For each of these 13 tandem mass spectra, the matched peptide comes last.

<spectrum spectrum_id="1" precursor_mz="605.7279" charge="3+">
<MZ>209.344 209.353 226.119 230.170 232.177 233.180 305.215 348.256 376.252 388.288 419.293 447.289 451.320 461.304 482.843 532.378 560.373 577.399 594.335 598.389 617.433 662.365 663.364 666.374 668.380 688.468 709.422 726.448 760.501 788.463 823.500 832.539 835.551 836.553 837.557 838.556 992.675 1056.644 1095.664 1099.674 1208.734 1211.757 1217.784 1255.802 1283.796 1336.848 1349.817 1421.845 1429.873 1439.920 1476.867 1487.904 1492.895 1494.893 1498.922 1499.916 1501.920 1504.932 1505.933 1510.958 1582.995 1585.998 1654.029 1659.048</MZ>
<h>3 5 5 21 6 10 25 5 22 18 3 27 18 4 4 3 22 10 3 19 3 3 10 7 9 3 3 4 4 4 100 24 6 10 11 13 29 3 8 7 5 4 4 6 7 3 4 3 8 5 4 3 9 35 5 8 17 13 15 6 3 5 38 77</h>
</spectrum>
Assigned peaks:
  451.320 y1
  598.389 y2
  726.448 y3
  823.500 y4
  1255.802 y5
  1439.920 y7
  376.252 b1
  447.289 b2
  560.373 b3
  992.675 b4
  1217.784 b6
  709.422 y3-NH3
  348.256 a1
  419.293 a2
  532.378 a3
  617.433 internal-ALK(+304.21)
  305.215 tag ion
Interpretation: (+304.21)-AALK(+304.21)PQFK(+304.21)
ID confidence: confident, 99%

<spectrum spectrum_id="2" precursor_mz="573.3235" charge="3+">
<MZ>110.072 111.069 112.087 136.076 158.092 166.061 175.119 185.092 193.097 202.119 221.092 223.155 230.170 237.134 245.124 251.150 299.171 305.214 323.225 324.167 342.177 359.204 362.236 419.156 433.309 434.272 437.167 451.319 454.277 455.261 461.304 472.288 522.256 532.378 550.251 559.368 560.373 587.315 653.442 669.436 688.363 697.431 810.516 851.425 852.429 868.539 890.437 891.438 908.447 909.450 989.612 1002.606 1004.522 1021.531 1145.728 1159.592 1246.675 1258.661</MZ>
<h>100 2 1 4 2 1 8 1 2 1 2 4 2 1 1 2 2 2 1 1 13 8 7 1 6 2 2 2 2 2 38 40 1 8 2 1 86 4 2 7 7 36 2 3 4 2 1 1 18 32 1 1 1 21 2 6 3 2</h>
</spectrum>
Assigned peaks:
  175.119 y1
  359.204 y3
  472.288 y4
  587.315 y5
  688.363 y6
  851.425 y7
  908.447 y8
  1021.531 y9
  362.236 b1
  461.304 b2
  560.373 b3
  697.431 b4
  810.516 b5
  434.272 b6++
  1246.675 b9
  158.092 y1-NH3
  245.124 y2-NH3
  342.177 y3-NH3
  454.277 y4-H2O
  455.261 y4-NH3
  890.437 y8-H2O
  433.309 a2
  532.378 a3
  669.436 a4
  185.092 internal-PS
  193.097 internal-GY-CO
  221.092 internal-GY
  223.155 internal-HI-CO
  237.134 internal-VH
  251.150 internal-HI
  437.167 internal-GYTD
  110.072 Imm-H
  112.087 Imm-R-NH3
  136.076 Imm-Y
  305.214 tag ion
  891.438 y8-H2O M+1
Interpretation: (+304.21)-GVVHIGYTDLPSR
ID confidence: confident, 99%

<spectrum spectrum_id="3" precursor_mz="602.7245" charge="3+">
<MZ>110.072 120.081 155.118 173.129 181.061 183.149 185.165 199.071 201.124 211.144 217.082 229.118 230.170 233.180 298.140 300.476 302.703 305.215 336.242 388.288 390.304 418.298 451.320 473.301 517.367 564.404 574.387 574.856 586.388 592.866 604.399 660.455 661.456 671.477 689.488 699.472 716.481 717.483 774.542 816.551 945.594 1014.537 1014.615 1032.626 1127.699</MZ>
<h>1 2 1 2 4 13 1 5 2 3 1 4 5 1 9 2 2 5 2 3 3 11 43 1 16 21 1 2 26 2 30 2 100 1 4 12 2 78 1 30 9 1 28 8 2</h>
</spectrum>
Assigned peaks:
  451.320 y1
  564.404 y2
  661.456 y3
  774.542 y4
  418.298 b1
  517.367 b2
  604.399 b3
  717.483 b4
  816.551 b5
  945.594 b6
  1032.626 b7
  586.388 b3-H2O
  699.472 b4-H2O
  1014.615 b7-H2O
  1127.699 b8-H2O
  390.304 a1
  689.488 a4
  173.129 internal-SL-CO
  183.149 internal-LP-CO
  199.071 internal-ES-H2O
  201.124 internal-SL
  211.144 internal-LP
  217.082 internal-ES
  229.118 internal-VE
  305.215 tag ion
Interpretation: (+304.21)-LVSLVESLPLK(+304.21)
ID confidence: confident, 99%

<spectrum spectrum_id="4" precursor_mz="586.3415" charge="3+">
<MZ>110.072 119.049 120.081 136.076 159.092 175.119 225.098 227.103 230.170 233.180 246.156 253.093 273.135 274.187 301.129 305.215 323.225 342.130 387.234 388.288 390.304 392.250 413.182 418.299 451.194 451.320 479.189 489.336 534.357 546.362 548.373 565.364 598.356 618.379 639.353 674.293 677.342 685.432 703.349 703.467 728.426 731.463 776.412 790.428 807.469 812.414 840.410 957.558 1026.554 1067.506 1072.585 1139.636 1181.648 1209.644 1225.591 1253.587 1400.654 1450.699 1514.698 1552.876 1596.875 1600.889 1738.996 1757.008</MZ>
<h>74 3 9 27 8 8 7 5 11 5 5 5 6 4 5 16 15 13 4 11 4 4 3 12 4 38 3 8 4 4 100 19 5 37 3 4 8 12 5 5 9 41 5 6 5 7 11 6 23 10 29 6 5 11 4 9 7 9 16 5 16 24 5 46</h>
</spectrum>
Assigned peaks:
  451.320 y1
  548.373 y2
  685.432 y3
  1026.554 y6
  1139.636 y7
  418.299 b1
  489.336 b2
  618.379 b3
  731.463 b4
  957.558 b6
  1072.585 b7
  1209.644 b8
  390.304 a1
  703.467 a4
  1181.648 a8
  1757.008 p
  225.098 internal-DH-CO
  227.103 internal-PE
  253.093 internal-DH
  342.130 internal-PED
  479.189 internal-PEDH
  110.072 Imm-H
  305.215 tag ion
Interpretation: (+304.21)-LAELPEDHPK(+304.21)
ID confidence: confident, 99%

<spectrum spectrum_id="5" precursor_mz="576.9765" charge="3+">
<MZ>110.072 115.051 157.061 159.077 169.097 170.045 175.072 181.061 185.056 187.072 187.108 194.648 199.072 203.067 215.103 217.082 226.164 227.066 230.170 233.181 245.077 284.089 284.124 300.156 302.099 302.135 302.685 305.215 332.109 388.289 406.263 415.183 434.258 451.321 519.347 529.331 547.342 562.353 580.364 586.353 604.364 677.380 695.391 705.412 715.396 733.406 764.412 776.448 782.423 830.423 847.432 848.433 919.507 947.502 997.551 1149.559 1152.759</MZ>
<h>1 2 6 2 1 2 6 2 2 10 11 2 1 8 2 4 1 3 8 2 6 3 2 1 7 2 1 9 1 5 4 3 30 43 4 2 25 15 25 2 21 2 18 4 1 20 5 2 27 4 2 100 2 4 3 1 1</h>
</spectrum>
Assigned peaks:
  451.321 y1
  226.164 y1++
  580.364 y2
  695.391 y3
  782.423 y4
  434.258 b1
  547.342 b2
  604.364 b3
  733.406 b4
  848.433 b5
  947.502 b6
  1149.559 b8
  562.353 y2-H2O
  677.380 y3-H2O
  764.412 y4-H2O
  529.331 b2-H2O
  586.353 b3-H2O
  715.396 b4-H2O
  830.423 b5-H2O
  406.263 a1
  519.347 a2
  705.412 a4
  919.507 a6
  159.077 internal-GE-CO
  169.097 internal-VS-H2O
  175.072 internal-SD-CO
  185.056 internal-SD-H2O
  187.072 internal-GE
  187.108 internal-VS
  203.067 internal-SD
  215.103 internal-DV
  217.082 internal-ED-CO
  227.066 internal-ED-H2O
  245.077 internal-ED
  284.089 internal-GED-H2O
  284.124 internal-DVS-H2O
  300.156 internal-LGE
  302.099 internal-GED
  302.135 internal-DVS
  332.109 internal-SDE
  415.183 internal-LGED
  305.215 tag ion
Interpretation: (+304.21)-ELGEDVSDEK(+304.21)
ID confidence: confident, 99%

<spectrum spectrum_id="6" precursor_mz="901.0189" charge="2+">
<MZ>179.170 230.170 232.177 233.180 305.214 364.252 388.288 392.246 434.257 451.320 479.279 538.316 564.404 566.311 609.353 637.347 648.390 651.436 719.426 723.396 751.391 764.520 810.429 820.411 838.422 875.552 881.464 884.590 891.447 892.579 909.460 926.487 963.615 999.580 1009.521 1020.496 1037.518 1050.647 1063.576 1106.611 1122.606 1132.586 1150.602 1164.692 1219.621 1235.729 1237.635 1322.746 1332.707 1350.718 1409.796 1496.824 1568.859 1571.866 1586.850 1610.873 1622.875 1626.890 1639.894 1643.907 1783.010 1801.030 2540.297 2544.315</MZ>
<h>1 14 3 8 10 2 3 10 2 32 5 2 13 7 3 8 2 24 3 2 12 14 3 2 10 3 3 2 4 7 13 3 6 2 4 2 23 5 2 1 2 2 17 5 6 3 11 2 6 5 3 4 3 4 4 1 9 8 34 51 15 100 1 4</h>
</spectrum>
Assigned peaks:
  451.320 y1
  564.404 y2
  651.436 y3
  764.520 y4
  892.579 y5
  963.615 y6
  1050.647 y7
  1164.692 y8
  1235.729 y9
  1409.796 y11
  392.246 b1
  479.279 b2
  566.311 b3
  637.347 b4
  751.391 b5
  838.422 b6
  909.460 b7
  1037.518 b8
  1150.602 b9
  1237.635 b10
  1350.718 b11
  875.552 y5-NH3
  820.411 b6-H2O
  891.447 b7-H2O
  1020.496 b8-NH3
  1132.586 b9-H2O
  1219.621 b10-H2O
  1332.707 b11-H2O
  364.252 a1
  538.316 a3
  609.353 a4
  723.396 a5
  810.429 a6
  881.464 a7
  1009.521 a8
  1122.606 a9
  1801.030 p
  305.214 tag ion
Interpretation: (+304.21)-SSSANSAQLSLK(+304.21)
ID confidence: confident, 99%

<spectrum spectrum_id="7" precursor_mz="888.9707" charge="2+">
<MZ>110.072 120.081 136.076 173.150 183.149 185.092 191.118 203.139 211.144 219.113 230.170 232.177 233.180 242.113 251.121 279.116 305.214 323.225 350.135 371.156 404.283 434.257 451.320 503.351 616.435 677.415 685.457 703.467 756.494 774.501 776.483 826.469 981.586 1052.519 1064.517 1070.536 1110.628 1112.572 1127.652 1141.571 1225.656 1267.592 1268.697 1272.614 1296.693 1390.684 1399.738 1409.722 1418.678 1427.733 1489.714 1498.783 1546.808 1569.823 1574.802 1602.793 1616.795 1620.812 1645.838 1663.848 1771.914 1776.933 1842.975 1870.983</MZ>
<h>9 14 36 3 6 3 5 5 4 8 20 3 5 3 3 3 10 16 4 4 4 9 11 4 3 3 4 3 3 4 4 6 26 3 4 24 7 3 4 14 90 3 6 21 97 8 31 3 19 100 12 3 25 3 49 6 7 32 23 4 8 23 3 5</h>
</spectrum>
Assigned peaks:
  203.139 y2
  434.257 b1
  981.586 b3
  1110.628 b4
  1225.656 b5
  1296.693 b6
  1427.733 b7
  1574.802 b8
  1645.838 b9
  1409.722 b7-H2O
  1268.697 a6
  1399.738 a7
  1546.808 a8
  1776.933 p
  191.118 internal-FA-CO
  219.113 internal-FA
  251.121 internal-MF-CO
  279.116 internal-MF
  120.081 Imm-F
  305.214 tag ion
Interpretation: (+304.21)-EK(+304.21)DEDAMFAL
ID confidence: confident, 99%

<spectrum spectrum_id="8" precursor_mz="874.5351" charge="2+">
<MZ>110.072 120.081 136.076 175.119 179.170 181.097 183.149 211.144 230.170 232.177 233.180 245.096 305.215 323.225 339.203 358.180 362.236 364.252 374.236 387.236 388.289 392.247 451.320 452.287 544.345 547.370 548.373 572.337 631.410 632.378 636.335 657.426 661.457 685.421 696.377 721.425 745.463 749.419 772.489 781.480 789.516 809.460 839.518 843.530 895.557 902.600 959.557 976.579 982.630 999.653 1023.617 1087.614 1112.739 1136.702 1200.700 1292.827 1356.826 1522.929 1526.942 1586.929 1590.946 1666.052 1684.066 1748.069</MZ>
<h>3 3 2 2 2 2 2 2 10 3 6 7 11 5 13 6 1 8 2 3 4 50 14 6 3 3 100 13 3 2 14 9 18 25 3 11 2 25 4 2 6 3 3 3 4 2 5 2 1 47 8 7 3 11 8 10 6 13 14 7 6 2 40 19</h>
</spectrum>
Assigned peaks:
  451.320 y1
  548.373 y2
  661.457 y3
  789.516 y4
  902.600 y5
  999.653 y6
  1112.739 y7
  1356.826 y9
  392.247 b1
  636.335 b3
  749.419 b4
  959.557 b6
  1087.614 b7
  1200.700 b8
  772.489 y4-NH3
  982.630 y6-NH3
  1292.827 y9-CH4SO
  572.337 b3-CH4SO
  685.421 b4-CH4SO
  895.557 b6-CH4SO
  1023.617 b7-CH4SO
  1136.702 b8-CH4SO
  364.252 a1
  721.425 a4
  1748.069 p
  183.149 internal-IP-CO
  211.144 internal-IP
  245.096 internal-PM(+15.99)
  339.203 internal-PLQ
  358.180 internal-PM(+15.99)I
  452.287 internal-IPLQ
  696.377 internal-PM(+15.99)IPLQ
  305.215 tag ion
Interpretation: (+304.21)-SPM(+15.99)IPLQLPK(+304.21)
ID confidence: confident, 99%

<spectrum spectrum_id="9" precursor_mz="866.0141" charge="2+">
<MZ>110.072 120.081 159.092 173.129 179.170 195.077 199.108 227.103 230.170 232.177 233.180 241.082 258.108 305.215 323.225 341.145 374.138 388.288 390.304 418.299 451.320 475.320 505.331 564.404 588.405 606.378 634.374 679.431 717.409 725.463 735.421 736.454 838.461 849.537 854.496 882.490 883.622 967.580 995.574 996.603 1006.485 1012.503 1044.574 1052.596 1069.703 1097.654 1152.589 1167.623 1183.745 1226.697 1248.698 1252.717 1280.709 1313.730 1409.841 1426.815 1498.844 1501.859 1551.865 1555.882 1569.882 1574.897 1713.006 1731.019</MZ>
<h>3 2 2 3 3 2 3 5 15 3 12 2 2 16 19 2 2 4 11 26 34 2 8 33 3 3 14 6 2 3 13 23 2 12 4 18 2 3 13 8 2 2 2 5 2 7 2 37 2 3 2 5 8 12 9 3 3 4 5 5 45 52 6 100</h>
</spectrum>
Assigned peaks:
  451.320 y1
  564.404 y2
  679.431 y3
  736.454 y4
  849.537 y5
  996.603 y6
  1097.654 y7
  1226.697 y8
  1313.730 y9
  418.299 b1
  505.331 b2
  634.374 b3
  735.421 b4
  882.490 b5
  995.574 b6
  1052.596 b7
  1167.623 b8
  1280.709 b9
  717.409 b4-H2O
  390.304 a1
  606.378 a3
  854.496 a5
  967.580 a6
  1252.717 a9
  1731.019 p
  120.081 Imm-F
  305.215 tag ion
Interpretation: (+304.21)-LSETFLGDIK(+304.21)
ID confidence: confident, 99%

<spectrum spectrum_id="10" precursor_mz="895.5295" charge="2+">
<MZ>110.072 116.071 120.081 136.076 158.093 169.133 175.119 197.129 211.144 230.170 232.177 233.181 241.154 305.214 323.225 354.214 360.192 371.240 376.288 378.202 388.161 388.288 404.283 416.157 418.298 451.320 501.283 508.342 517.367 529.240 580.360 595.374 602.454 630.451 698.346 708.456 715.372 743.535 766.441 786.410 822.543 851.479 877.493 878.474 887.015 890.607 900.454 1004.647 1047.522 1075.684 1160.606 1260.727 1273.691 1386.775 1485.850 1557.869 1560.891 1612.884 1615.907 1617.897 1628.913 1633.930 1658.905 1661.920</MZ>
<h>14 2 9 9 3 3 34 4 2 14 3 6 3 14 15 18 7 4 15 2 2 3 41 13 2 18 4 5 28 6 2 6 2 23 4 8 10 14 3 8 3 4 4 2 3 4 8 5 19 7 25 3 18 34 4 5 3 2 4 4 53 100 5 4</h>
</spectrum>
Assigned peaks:
  175.119 y1
  715.372 y6
  786.410 y7
  900.454 y8
  1047.522 y9
  1160.606 y10
  1273.691 y11
  1386.775 y12
  404.283 b1
  517.367 b2
  630.451 b3
  743.535 b4
  890.607 b5
  1004.647 b6
  1075.684 b7
  158.093 y1-NH3
  698.346 y6-NH3
  376.288 a1
  602.454 a3
  887.015 p-NH3++
  120.081 Imm-F
  305.214 tag ion
Interpretation: (+304.21)-VLIIFNAPSLQDR
ID confidence: confident, 99%

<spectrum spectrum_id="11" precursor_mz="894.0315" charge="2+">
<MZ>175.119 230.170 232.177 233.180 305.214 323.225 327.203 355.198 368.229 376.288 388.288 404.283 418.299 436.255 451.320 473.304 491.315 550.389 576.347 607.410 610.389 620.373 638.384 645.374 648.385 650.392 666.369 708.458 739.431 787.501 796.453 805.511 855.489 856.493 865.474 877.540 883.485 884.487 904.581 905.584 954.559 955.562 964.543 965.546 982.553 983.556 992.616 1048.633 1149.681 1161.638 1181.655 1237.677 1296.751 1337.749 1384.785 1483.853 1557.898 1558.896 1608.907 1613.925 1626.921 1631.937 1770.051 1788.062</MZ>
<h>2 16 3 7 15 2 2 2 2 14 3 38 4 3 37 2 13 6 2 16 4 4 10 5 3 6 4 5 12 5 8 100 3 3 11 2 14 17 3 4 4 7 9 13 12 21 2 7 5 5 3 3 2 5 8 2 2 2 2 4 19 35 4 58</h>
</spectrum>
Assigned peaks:
  451.320 y1
  550.389 y2
  607.410 y3
  708.458 y4
  805.511 y5
  904.581 y6
  1048.633 y8
  1149.681 y9
  1296.751 y10
  404.283 b1
  491.315 b2
  638.384 b3
  739.431 b4
  796.453 b5
  883.485 b6
  982.553 b7
  1237.677 b10
  787.501 y5-H2O
  473.304 b2-H2O
  620.373 b3-H2O
  865.474 b6-H2O
  964.543 b7-H2O
  376.288 a1
  610.389 a3
  855.489 a6
  954.559 a7
  355.198 internal-VPTG
  305.214 tag ion
Interpretation: (+304.21)-VSFTGSVPTGVK(+304.21)
ID confidence: confident, 99%

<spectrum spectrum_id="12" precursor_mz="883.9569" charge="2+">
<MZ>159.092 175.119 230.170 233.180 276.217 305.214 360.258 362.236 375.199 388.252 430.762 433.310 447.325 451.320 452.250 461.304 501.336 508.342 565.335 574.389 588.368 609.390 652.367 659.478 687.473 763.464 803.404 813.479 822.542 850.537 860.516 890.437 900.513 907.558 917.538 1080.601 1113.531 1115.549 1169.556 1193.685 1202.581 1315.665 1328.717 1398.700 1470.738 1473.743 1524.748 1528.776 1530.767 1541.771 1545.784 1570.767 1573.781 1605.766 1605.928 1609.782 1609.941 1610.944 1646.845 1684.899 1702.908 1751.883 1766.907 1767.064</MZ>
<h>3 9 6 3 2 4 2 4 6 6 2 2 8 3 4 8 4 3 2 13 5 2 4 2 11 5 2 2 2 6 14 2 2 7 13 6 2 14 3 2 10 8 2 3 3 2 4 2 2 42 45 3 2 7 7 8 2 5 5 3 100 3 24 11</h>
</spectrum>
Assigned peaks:
  175.119 y1
  375.199 y3
  803.404 y6
  890.437 y7
  1115.549 y9
  1202.581 y10
  1315.665 y11
  452.250 b1
  565.335 b2
  652.367 b3
  501.336 b2-CH4SO
  588.368 b3-CH4SO
  813.479 b5-CH4SO
  900.513 b6-CH4SO
  1328.717 b9-CH4SO
  1766.907 p
  159.092 Imm-W
  305.214 tag ion
Interpretation: (+304.21)-M(+15.99)ISPQSWIEAER
ID confidence: fairly confident, 90%

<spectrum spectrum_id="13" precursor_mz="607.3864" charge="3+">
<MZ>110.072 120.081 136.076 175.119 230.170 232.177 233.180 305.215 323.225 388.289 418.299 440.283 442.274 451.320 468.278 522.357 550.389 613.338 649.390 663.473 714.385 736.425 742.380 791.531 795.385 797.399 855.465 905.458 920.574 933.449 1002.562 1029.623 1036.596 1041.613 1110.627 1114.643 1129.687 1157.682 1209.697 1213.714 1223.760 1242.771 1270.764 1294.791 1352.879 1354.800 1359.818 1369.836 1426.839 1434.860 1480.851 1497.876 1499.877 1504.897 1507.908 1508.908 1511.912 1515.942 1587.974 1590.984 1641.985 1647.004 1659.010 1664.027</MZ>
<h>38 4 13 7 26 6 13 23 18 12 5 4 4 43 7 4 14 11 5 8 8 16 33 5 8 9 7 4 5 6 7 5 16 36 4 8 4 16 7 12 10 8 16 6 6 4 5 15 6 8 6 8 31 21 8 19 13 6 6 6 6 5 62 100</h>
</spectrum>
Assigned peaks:
  451.320 y1
  550.389 y2
  663.473 y3
  791.531 y4
  920.574 y5
  1352.879 y6
  468.278 b1
  1029.623 b3
  1157.682 b4
  1270.764 b5
  1369.836 b6
  440.283 a1
  1129.687 a4
  1242.771 a5
  136.076 Imm-Y
  305.215 tag ion
Interpretation: (+304.21)-YK(+304.21)EQLVK(+304.21)
ID confidence: confident, 99%

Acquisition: Taxon: Python bivittatus. Protease for the digest: trypsin. Data were collected on Q Exactive HF-X. Fragments with a clear isotope pattern were recalculated as singly charged ions.